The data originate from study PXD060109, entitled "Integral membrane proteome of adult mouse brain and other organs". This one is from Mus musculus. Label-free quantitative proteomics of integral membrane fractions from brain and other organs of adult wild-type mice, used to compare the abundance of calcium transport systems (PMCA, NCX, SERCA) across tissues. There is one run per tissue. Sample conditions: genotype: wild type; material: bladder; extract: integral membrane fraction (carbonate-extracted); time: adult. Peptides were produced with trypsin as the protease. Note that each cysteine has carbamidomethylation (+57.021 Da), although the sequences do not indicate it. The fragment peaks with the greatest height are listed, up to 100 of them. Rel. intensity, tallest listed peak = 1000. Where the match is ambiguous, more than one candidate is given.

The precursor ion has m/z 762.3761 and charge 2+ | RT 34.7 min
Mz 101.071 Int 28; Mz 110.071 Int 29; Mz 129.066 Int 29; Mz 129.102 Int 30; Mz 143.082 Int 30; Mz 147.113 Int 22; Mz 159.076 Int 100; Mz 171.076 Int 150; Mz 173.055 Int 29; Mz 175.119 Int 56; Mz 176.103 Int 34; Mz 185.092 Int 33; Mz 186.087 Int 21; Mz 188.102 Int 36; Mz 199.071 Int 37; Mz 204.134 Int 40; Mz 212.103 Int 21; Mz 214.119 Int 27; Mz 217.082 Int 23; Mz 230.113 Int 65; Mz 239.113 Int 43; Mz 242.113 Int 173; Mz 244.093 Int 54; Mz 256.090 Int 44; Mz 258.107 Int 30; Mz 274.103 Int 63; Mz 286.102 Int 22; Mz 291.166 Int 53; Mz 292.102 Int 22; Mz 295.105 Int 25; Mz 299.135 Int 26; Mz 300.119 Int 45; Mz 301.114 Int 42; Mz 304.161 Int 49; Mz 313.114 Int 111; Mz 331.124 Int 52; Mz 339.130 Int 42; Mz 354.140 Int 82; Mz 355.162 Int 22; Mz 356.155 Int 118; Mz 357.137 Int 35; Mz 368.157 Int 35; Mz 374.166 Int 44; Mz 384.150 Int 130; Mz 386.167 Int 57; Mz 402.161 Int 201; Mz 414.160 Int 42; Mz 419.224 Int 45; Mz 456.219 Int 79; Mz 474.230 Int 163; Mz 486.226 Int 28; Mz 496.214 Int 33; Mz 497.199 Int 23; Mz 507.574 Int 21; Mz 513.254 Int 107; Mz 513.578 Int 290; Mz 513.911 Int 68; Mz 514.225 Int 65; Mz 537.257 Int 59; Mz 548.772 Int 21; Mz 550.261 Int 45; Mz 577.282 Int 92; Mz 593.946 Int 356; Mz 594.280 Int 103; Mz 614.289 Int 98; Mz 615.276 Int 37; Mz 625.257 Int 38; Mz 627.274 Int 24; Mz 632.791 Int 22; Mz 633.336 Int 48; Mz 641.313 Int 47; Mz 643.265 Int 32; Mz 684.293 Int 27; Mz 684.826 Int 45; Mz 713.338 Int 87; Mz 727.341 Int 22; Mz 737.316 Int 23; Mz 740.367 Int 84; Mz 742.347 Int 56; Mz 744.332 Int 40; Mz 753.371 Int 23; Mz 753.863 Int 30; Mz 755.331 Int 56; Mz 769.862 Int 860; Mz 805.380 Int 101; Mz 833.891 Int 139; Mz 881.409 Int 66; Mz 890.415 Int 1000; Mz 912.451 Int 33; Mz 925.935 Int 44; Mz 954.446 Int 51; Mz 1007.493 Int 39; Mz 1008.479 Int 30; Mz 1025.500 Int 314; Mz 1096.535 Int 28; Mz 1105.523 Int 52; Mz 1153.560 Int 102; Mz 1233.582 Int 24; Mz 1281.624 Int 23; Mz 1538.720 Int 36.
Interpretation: RVVYDTQGADGASGK
Confidence: 0.90
PTMs: none
Theoretical neutral mass: 1522.7376 Da
Precursor error: +0.0 ppm
Matched intensity: 5%
Cleavages seen: 5 of 14
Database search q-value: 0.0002
Protein: Ras-related protein Rab-27B (Rab27b, Q99P58)
Residues: 50-64
Taxon: Mus musculus
Neutral mass: 1522.738 Da
Residues whose order the peaks leave open: R1-D5, T6-D10, G11-A12
Assignments: Q immonium (101.071), y1-H2O (129.102), y1 (147.113), y2 (204.134), y3 (291.166), y5 (419.224), b5 (633.336), precursor-H2O^2+ (753.371), precursor-NH3^2+ (753.863), b10 (1105.523), b12 (1233.582)